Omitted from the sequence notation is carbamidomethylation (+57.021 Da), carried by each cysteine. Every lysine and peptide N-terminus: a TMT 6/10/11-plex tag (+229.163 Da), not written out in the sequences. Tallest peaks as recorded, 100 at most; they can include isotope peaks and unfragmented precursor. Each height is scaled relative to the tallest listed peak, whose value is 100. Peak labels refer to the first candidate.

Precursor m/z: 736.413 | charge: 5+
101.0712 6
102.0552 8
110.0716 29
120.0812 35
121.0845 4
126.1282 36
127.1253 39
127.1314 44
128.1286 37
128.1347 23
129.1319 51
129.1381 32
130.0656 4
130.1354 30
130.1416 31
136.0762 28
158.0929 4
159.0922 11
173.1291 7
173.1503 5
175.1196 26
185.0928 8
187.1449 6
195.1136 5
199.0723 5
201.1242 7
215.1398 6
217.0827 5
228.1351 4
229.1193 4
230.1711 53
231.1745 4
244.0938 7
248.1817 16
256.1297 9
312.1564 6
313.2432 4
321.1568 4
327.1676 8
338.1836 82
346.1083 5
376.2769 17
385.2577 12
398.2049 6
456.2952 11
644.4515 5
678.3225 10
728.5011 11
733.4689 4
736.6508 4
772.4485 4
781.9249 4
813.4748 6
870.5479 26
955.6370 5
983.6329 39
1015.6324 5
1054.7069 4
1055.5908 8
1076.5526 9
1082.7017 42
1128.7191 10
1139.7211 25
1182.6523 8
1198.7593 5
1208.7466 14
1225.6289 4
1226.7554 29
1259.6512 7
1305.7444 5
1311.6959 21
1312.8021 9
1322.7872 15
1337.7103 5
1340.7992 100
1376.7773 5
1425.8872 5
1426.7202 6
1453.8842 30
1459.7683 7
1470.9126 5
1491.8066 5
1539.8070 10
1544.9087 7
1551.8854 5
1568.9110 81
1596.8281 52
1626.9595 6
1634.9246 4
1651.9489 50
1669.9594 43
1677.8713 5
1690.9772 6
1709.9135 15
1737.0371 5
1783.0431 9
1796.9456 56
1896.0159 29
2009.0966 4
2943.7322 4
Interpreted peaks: 175.1196 = y1, 338.1836 = y2, 678.3225 = y5, 1182.6523 = y7, 1311.6959 = y8, 1426.7202 = y9, 1539.8070 = y10, 1596.8281 = y11, 1709.9135 = y12, 1796.9456 = y13, 1896.0159 = y14, 2009.0966 = y15, 644.4515 = b2, 870.5479 = b4, 983.6329 = b5, 1082.7017 = b6, 1139.7211 = b7, 1226.7554 = b8, 1340.7992 = b9, 1453.8842 = b10, 1568.9110 = b11, 1669.9594 = b12, 1783.0431 = b13, 158.0929 = y1-NH3, 321.1568 = y2-NH3, 1208.7466 = b8-H2O, 1322.7872 = b9-H2O, 1551.8854 = b11-NH3, 1651.9489 = b12-H2O, 955.6370 = a5, 1054.7069 = a6, 1198.7593 = a8, 1312.8021 = a9, 1425.8872 = a10, 173.1291 = internal SI-CO, 187.1449 = internal TL-CO, 199.0723 = internal DT-H2O, 201.1242 = internal SI, 215.1398 = internal TL, 217.0827 = internal DT, 228.1351 = internal NL, 229.1193 = internal LD, 244.0938 = internal QD, 101.0712 = immonium Q, 102.0552 = immonium E, 120.0812 = immonium F, 136.0762 = immonium Y, 230.1711 = tag ion, 126.1282 = reporter ion, 127.1253 = reporter ion, 127.1314 = reporter ion, 128.1286 = reporter ion, 128.1347 = reporter ion, 129.1319 = reporter ion, 129.1381 = reporter ion, 130.1354 = reporter ion, 130.1416 = reporter ion, 121.0845 = immonium F 13C, 231.1745 = tag ion 13C
Call: GKPEIVGSNLDTLVSIGLDEKFPQDYR
Estimated confidence: 99%
Chemical formula: C157[13C]12H272N37[15N]3O50 | Bond coverage: 21 of 26 | Protein's organism: Homo sapiens | Stretches of unproven order: G1-K2, P3-E4, K21-F22, P23-D25

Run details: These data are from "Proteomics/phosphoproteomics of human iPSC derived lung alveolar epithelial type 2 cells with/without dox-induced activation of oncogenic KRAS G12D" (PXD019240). Origin (species): Homo sapiens. Recorded for this sample: strain: iPSC line with NKX2-1 GFP and SFTPC tdTomato reporters; material: iPSC-derived alveolar epithelial type 2 cells; genotype: doxycycline-inducible KRAS G12D in AAVS1; extract: whole proteome; tmt mix: doxycycline vs vehicle. Digestion of the proteins employed trypsin. Measured on Q Exactive HF-X. Fragment m/z values are singly charged equivalents where a charge could be assigned, and as recorded otherwise.